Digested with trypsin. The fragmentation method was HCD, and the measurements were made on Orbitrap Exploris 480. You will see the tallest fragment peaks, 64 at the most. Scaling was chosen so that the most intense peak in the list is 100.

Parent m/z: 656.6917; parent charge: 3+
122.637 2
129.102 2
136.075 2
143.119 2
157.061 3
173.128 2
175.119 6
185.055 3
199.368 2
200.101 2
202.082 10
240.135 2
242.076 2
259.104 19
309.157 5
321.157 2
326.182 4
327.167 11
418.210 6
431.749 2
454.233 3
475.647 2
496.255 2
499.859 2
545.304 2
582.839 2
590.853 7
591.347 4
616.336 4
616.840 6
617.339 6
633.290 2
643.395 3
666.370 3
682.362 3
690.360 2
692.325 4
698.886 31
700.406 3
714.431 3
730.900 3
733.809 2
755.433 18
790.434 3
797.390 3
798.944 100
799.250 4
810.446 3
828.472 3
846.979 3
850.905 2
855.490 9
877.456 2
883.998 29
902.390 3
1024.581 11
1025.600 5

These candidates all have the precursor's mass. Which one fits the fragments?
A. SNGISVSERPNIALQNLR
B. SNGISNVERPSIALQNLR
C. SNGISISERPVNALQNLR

SNGISISERPVNALQNLR, option C.

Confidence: firm, 99%
Fragment annotation: 175.119 (y1), 185.055 (b2-NH3), 202.082 (b2), 242.076 (b3-NH3), 259.104 (b3), 590.853 (y10(2+)), 643.395 (y5), 690.360 (y12-NH3(2+)), 698.886 (y12(2+)), 714.431 (y6), 755.433 (y13(2+)), 790.434 (y14-NH3(2+)), 798.944 (y14(2+)), 828.472 (y7), 846.979 (y15-NH3(2+)), 855.490 (y15(2+)), 883.998 (y16(2+)), 1024.581 (y9)